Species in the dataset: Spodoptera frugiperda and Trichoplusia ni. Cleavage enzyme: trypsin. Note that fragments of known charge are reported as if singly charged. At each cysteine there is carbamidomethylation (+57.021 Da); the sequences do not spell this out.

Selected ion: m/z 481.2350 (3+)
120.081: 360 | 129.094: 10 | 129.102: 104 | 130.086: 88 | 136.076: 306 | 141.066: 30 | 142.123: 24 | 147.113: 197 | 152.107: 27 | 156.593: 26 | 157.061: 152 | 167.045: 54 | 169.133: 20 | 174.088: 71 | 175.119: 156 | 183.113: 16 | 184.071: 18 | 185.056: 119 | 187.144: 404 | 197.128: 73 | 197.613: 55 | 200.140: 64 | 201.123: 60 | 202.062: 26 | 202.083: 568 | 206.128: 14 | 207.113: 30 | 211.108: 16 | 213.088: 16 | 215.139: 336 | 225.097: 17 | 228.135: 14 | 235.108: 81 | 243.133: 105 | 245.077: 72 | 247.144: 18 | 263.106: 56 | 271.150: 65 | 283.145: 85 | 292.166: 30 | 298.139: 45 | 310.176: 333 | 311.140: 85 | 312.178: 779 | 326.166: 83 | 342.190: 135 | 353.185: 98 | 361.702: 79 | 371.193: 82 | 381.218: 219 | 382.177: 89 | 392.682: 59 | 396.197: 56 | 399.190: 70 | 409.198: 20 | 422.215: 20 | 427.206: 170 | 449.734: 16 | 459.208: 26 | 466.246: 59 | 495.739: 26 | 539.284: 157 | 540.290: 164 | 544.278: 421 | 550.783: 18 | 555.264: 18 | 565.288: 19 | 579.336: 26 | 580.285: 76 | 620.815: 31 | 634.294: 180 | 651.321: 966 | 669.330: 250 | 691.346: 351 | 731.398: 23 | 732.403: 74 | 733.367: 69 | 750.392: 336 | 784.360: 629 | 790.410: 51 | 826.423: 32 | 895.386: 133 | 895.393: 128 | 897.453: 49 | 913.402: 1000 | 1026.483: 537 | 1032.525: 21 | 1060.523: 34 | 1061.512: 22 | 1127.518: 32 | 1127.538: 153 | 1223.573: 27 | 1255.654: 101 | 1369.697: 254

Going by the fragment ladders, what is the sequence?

The neutral mass calculated from the precursor m/z 481.2350 and charge 3+ is 1440.683 Da.

y ions, from the C-terminus, starting at water plus a proton (19.018):
y1 175.119: +156.101 = R
y2 312.178: +137.059 = H
y3 427.206: +115.028 = D
y4 540.290: +113.084 = L/I
y5 669.330: +129.040 = E
y6 784.360: +115.030 = D
y7 913.402: +129.042 = E
y8 1026.483: +113.081 = L/I
y9 1127.538: +101.055 = T
Mass difference, last y ion to MH+: 314.15 = a gap consistent with Q + W

These steps get as far as <gap 314.15>TLEDELDHR, leaving the gaps open. Mass does not tell L from I, so L stands for either.

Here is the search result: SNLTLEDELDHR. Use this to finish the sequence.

314.15 = SNL (calculated 314.159)
Peptide mass: 1440.684 Da (calculated).

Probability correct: 0.99
Labelled peaks:
y7	913.402
y5-H2O	651.321
y2	312.178
y6	784.360
b2	202.083
y8	1026.483
int(LT-CO)	187.144
int(LT)	215.139
y5	669.330
b11²⁺	634.294
y3	427.206
y4	540.290
y1	175.119
y9	1127.538
y7-H2O	895.393
b2-NH3	185.056
int(LE)	243.133
y5-H2O²⁺	326.166
int(LT-H2O)	197.128
int(ED)	245.077
a2	174.088
b4-NH3	399.190
int(NL-CO)	200.140
y6²⁺	392.682
b3-NH3	298.139
y10²⁺	620.815
int(TLED)	459.208
y2²⁺	156.593
y3-H2O	409.198
b2-H2O	184.071
y9-H2O²⁺	555.264
int(NL)	228.135